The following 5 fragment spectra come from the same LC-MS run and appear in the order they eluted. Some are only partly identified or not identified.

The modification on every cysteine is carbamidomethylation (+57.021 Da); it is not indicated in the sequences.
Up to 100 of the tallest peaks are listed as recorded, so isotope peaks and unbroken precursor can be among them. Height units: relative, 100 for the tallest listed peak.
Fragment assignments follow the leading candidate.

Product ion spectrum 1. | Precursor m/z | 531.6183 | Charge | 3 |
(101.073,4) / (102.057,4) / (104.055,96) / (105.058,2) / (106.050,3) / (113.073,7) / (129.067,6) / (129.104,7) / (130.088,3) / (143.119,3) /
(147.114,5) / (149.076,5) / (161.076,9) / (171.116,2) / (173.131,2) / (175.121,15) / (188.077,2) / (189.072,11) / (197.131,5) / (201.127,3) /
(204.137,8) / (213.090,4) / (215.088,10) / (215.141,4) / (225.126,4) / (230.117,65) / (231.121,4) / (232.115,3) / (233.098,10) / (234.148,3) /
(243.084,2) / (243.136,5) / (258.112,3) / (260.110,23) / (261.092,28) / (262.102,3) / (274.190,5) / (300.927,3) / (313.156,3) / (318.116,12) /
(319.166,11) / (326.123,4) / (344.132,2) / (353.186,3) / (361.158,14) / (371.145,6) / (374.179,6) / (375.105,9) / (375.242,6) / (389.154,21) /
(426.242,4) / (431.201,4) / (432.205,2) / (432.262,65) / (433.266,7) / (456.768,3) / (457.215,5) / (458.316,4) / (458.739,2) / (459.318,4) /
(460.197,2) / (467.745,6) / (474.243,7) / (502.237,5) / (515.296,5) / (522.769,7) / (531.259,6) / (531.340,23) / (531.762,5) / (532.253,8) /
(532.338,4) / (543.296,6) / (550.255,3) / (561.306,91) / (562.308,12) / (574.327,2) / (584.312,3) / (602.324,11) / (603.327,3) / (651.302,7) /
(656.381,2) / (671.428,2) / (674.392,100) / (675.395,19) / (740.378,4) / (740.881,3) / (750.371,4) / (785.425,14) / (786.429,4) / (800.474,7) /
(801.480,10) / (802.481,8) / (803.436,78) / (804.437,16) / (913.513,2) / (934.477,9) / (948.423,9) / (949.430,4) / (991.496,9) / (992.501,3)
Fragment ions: 129.10 y1-H2O, 651.30 y6, 147.11 y1, 750.37 y7, 740.38 y13^2, 102.06 immonium E, 130.09 y1-NH3, 740.88 y13^2 13C, 550.26 y5, 234.15 y2, 232.12 y4^2
Leading candidate: IPEKFEVVTSN[Deamidated]NSK (30%); or IPEKFEVVTSNN[Deamidated]SK (25%)

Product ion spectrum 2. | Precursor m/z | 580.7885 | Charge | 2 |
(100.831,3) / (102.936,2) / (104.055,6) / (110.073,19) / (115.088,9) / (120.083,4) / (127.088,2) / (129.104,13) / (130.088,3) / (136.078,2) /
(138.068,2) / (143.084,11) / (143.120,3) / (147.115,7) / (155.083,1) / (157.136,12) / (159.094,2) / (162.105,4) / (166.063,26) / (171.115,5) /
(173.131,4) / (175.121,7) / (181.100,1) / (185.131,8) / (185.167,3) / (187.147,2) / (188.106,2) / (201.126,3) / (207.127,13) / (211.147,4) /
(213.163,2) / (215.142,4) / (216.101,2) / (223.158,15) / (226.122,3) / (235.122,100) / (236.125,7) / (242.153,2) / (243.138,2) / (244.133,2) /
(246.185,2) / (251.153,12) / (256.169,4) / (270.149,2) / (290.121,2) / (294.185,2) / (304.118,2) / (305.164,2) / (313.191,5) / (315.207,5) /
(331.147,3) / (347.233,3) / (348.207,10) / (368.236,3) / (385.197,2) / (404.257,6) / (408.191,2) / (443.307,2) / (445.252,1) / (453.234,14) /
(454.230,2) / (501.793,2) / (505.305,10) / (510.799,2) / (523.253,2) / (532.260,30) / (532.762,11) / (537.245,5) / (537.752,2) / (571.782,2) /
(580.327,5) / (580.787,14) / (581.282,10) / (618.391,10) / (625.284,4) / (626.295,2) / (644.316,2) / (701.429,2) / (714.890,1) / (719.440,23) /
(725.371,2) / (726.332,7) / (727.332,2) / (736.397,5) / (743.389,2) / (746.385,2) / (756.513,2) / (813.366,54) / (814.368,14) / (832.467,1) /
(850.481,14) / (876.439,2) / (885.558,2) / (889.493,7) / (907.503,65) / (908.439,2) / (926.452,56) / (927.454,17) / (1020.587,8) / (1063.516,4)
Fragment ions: 235.12 b2, 926.45 y8, 813.37 y7, 532.26 y9^2, 110.07 immonium H, 927.45 y8 13C, 223.16 internal HI-CO, 453.23 y3, 580.79 prec^2, 814.37 y7 13C, 207.13 a2, 251.15 internal HI, 532.76 y9^2 13C, 348.21 b3, 236.13 b2 13C, 726.33 y6, 175.12 y1, 104.06 immonium M, 173.13 internal IS-CO, 625.28 y5, 1063.52 y9, 120.08 immonium F, 201.13 internal IS, 571.78 prec-H2O^2, 523.25 y9-H2O^2, 305.16 y2-NH3, 908.44 y8-H2O, 727.33 y6 13C
Leading candidate: PHISTGDMFR (99%)
Calculated mass: 1159.5444 Da
Error: +15.5 ppm
Matched intensity: 53%
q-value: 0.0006
Termini: one end was not made by the enzyme

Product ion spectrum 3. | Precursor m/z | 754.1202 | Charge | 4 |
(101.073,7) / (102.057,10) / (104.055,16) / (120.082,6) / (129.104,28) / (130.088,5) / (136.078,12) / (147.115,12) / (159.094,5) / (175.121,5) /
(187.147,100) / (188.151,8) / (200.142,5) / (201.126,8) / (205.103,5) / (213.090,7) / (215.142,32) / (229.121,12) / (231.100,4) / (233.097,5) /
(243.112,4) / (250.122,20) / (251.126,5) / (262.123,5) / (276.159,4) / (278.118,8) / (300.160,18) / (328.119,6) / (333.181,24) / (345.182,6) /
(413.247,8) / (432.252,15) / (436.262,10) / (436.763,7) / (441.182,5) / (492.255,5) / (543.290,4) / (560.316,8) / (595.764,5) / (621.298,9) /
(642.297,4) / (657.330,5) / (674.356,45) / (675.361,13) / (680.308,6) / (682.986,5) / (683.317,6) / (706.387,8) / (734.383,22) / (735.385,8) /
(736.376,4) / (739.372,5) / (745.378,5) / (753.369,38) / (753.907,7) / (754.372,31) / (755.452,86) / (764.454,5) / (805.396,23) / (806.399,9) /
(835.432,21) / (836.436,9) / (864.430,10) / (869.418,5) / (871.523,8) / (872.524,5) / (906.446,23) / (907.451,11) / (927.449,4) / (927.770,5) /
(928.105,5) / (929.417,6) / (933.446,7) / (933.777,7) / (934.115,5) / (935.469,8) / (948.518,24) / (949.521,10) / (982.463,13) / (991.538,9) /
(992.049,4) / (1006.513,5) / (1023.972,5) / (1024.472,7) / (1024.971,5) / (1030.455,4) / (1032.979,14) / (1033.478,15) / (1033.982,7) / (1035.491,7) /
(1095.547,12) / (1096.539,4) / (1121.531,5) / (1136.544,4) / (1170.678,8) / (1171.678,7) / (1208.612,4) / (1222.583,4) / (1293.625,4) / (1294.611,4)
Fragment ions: 187.15 a2, 674.36 y6, 215.14 b2, 129.10 y1-H2O, 948.52 b8, 333.18 y3, 805.40 y7, 906.45 y8, 835.43 b7, 104.06 immonium M, 432.25 y4, 1033.48 y18^2 13C, 1032.98 y18^2, 675.36 y6 13C, 147.12 y1, 907.45 y8 13C, 949.52 b8 13C, 102.06 immonium E, 836.44 b7 13C, 806.40 y7 13C, 188.15 a2 13C, 560.32 y5, 706.39 b6, 1035.49 y9, 1033.98 y18^2 13C2, 933.45 y24^3, 1024.47 y18-NH3^2, 213.09 internal PD, 933.78 y24^3 13C, 101.07 immonium Q, 120.08 immonium F, 328.12 internal PDD, 345.18 b6-NH3^2, 1024.97 y18-NH3^2 13C, 205.10 internal TM-CO, 934.12 y24^3 13C2, 492.26 internal TDKF, 130.09 y1-NH3, 1023.97 y18-H2O^2, 159.09 immonium W, 233.10 internal TM, 869.42 y15^2, 657.33 y6-NH3, 1136.54 y10, 243.11 internal NQ, 543.29 y5-NH3, 231.10 internal TE, 276.16 y2, 642.30 internal PDDWK, 1294.61 y12
Leading candidate: TITDKFELPDDWKESATETMNQVGEK as its M+1 isotope (99%)
Calculated mass: 3011.4070 Da
Matched intensity: 55%
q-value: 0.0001

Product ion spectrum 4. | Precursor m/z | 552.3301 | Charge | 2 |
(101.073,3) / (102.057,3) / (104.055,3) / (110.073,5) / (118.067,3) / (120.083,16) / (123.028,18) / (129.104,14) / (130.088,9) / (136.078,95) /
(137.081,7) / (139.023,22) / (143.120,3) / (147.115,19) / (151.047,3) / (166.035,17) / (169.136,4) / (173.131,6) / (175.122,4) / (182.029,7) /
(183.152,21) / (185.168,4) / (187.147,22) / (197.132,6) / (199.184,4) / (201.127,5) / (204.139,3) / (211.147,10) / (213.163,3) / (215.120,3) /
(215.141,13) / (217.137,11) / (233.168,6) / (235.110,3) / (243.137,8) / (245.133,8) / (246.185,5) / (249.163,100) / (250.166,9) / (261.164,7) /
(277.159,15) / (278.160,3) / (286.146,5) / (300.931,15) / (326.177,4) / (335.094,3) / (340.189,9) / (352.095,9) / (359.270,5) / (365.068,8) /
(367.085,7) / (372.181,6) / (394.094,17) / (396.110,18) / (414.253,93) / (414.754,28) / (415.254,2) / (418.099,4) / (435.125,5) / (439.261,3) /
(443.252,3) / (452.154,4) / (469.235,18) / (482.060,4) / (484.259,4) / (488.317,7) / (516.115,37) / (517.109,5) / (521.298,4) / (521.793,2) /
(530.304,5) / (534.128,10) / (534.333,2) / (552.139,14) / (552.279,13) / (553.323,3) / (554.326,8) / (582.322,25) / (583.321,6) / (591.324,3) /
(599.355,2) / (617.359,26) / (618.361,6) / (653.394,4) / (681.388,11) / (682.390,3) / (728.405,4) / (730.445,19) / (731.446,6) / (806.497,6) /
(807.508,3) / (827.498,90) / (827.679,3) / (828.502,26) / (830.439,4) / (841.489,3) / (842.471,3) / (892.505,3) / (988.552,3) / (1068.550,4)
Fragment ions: 249.16 a2, 136.08 immonium Y, 414.25 y7^2, 827.50 y7, 414.75 y7^2 13C, 828.50 y7 13C, 617.36 y5, 582.32 internal PLEEL, 183.15 internal LP-CO, 730.45 y6, 147.12 y1, 469.24 internal PLEE, 277.16 b2, 129.10 y1-H2O, 215.14 internal LE-CO, 681.39 internal PLEELV, 211.15 internal LP, 340.19 internal PLE, 250.17 a2 13C, 130.09 y1-NH3, 243.14 internal LE, 488.32 y4, 137.08 immonium Y 13C, 618.36 y5 13C, 372.18 internal LEE, 583.32 internal PLEEL 13C, 731.45 y6 13C, 359.27 y3, 246.19 y2, 185.17 internal LV-CO, 213.16 internal LV, 102.06 immonium E, 278.16 b2 13C, 682.39 internal PLEELV 13C, 415.25 y7^2 13C2
Leading candidate: YLPLEELVK (99%)
Calculated mass: 1102.6274 Da
Error: +16.5 ppm
Matched intensity: 61%
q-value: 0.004
Termini: one end was not made by the enzyme

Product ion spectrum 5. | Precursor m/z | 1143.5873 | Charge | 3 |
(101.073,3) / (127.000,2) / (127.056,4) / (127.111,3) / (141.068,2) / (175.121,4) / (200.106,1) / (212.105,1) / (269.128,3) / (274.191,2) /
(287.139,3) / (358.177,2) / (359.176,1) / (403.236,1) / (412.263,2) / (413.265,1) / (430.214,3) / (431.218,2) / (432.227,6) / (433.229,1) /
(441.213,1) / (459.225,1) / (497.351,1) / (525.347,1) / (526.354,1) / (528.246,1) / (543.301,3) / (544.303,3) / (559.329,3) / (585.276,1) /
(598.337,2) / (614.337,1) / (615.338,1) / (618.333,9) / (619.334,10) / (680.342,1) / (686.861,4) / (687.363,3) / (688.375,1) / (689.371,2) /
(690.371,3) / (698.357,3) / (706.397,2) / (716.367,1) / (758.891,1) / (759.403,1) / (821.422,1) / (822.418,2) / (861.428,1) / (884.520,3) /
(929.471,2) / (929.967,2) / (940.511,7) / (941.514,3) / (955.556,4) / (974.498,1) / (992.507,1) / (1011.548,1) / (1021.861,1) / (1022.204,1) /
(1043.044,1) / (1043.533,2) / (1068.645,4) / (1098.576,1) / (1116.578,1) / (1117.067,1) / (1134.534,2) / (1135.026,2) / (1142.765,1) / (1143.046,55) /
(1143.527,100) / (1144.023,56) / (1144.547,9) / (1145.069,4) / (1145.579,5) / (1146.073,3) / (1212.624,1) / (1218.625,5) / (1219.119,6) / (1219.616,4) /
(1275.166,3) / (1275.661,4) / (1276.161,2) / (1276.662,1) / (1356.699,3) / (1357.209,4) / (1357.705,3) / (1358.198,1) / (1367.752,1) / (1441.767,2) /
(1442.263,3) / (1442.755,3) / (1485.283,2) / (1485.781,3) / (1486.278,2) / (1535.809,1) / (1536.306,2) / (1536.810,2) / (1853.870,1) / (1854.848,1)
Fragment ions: 940.51 y8, 432.23 internal GFNI, 1219.12 y23^2 13C, 1218.63 y23^2, 1357.21 y25^2 13C, 175.12 y1, 1275.66 y24^2 13C, 1219.62 y23^2 13C2, 690.37 y6-NH3 13C, 941.51 y8 13C, 559.33 y5, 1442.76 y27^2 13C2, 1442.26 y27^2 13C, 1275.17 y24^2, 1357.71 y25^2 13C2, 287.14 b3, 101.07 immonium Q, 1356.70 y25^2, 1485.78 y28^2 13C, 698.36 b8-H2O, 269.13 b3-H2O, 689.37 y6-NH3, 1276.16 y24^2 13C2, 274.19 y2, 358.18 b4, 706.40 y6, 1486.28 y28^2 13C2, 1536.31 y29^2 13C, 929.47 y18^2, 141.07 b2-H2O, 1441.77 y27^2, 1536.81 y29^2 13C2, 1485.28 y28^2, 929.97 y18^2 13C, 459.23 b5, 716.37 b8, 974.50 b10-H2O, 1011.55 y9, 1535.81 y29^2, 861.43 b9-H2O, 441.21 b5-H2O, 528.25 b6-H2O, 403.24 y3, 1116.58 y21^2, 1043.04 y20^2, 1358.20 y25^2 13C3, 1212.62 y11, 688.38 y6-H2O, 1098.58 y10, 585.28 b7-H2O, 433.23 internal GFNI 13C, 1276.66 y24^2 13C3, 992.51 b10
Leading candidate: GTQATSGLYLFGFNIGSTGLTENSAPHFGVEVR as its M+1 isotope (99%)
Calculated mass: 3426.6844 Da
Matched intensity: 28%
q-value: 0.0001

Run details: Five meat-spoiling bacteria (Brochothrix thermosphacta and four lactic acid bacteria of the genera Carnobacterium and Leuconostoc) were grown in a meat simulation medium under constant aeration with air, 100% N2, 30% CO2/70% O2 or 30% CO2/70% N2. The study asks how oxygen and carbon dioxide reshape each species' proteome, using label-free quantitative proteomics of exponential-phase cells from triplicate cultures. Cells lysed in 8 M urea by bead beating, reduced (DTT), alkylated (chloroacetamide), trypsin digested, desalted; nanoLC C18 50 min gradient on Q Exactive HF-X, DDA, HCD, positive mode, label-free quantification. Experimental condition: material: bacterial cells; medium: meat simulation medium; time: exponential growth phase. Cleaved with trypsin. The fragmentation method was HCD, and the measurements were made on Q Exactive HF-X.